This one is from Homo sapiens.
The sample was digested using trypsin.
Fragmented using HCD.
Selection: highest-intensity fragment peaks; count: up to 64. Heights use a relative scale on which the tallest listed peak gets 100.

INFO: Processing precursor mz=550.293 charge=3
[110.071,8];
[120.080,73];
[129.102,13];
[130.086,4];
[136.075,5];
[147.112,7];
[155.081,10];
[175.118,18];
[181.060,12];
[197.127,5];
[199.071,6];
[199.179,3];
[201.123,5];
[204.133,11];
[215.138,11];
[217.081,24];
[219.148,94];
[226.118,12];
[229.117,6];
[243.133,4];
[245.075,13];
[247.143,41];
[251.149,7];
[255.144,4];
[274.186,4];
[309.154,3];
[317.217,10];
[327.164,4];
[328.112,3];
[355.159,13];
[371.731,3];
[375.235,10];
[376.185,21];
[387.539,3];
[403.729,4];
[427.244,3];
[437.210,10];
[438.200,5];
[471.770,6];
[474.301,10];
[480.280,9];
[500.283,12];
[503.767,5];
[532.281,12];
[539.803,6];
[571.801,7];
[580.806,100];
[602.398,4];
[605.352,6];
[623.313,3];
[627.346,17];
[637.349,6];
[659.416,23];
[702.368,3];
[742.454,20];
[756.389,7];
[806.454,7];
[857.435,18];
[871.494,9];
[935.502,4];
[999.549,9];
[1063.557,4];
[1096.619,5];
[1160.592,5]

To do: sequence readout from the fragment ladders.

Precursor (3+) at m/z 550.293: neutral mass 1647.857 Da.

y-ion ladder, read starting at the C-terminus, from H2O plus a proton (19.018):
y1 175.118: +156.100 = R
y2 274.186: +99.068 = V
y3 375.235: +101.049 = T
y4 474.301: +99.066 = V
y5 602.398: +128.097 = K
y6 659.416: +57.018 = G
y7 806.454: +147.038 = M(+15.99)
y8 935.502: +129.048 = E
y ion 1063.557: +128.055 = possibly Q, or A + G (order not shown)
y ion 1160.592: +97.035 = P
Mass difference, last y ion to MH+: 488.27 = unidentified residues

b ladder as read from the N-terminus, with a proton (1.007) as the base:
b2 247.143: +246.136 = possibly F + V (order not shown)
b3 376.185: +129.042 = E

Between the cleavages of b 376.185 and y 1160.592, by the precursor mass: 113.09 = L/I

Together the steps give [gap 246.136]ELP[gap 128.055]EM(ox)GKVTVR, with each open stretch written as its mass. Leu and Ile weigh the same, so both are written L.

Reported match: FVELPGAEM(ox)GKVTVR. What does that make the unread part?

FV accounts for the 246.136 gap (calc. 246.137).
GA accounts for the 128.055 gap (calc. 128.059).
Whole peptide: calculated 1647.865 Da, measured 1647.857.

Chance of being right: 99%
Matched peaks: 580.806 y11 2+ | 219.148 a2 | 120.080 F immonium | 247.143 b2 | 659.416 y6 | 376.185 b3 | 742.454 y7-CH4SO | 175.118 y1 | 355.159 PGAE internal | 500.283 y10-CH4SO 2+ | 532.281 y10 2+ | 226.118 PGA internal | 215.138 EL-CO internal | 474.301 y4 | 155.081 PG internal | 375.235 y3 | 871.494 y8-CH4SO | 999.549 y10-CH4SO | 806.454 y7 | 571.801 y11-H2O 2+ | 471.770 y9-CH4SO 2+ | 229.117 VE internal | 605.352 y12-CH4SO 2+ | 637.349 y12 2+ | 503.767 y9 2+ | 201.123 VT internal | 1160.592 y11 | 935.502 y8 | 403.729 y7 2+ | 1063.557 y10 | 602.398 y5 | 243.133 EL internal | 274.186 y2 | 371.731 y7-CH4SO 2+